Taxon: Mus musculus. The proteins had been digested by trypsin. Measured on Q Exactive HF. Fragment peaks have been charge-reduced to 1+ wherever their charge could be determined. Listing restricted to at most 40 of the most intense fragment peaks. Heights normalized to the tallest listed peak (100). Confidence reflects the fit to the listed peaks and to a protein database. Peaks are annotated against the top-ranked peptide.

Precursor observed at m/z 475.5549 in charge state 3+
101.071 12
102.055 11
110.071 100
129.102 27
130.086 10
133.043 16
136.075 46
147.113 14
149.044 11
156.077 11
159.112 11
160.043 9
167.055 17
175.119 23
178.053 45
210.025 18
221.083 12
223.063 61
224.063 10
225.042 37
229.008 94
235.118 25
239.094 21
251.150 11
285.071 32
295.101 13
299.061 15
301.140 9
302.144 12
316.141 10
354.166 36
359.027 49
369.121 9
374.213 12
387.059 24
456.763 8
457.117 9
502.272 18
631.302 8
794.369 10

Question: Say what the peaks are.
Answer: 175.119 -> y(1), 374.213 -> y(3), 502.272 -> y(4), 794.369 -> y(6), 235.118 -> b(2), 316.141 -> b(5)^2, 354.166 -> b(3)-H2O, 101.071 -> imm(Q), 102.055 -> imm(E), 110.071 -> imm(H), 133.043 -> imm(C(cam)), 136.075 -> imm(Y)

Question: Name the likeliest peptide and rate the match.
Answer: HPHVC(cam)YEQAQR (confidence 0.99)

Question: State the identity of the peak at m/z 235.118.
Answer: The identity of the m/z 235.118 peak is b(2): the first 2 residues (HP), charge 1+.

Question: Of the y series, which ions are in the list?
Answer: y1, y3, y4 and y6.

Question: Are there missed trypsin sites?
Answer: No missed sites.

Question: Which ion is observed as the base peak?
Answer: Peak at m/z 110.071, assigned imm(H): the immonium ion of histidine.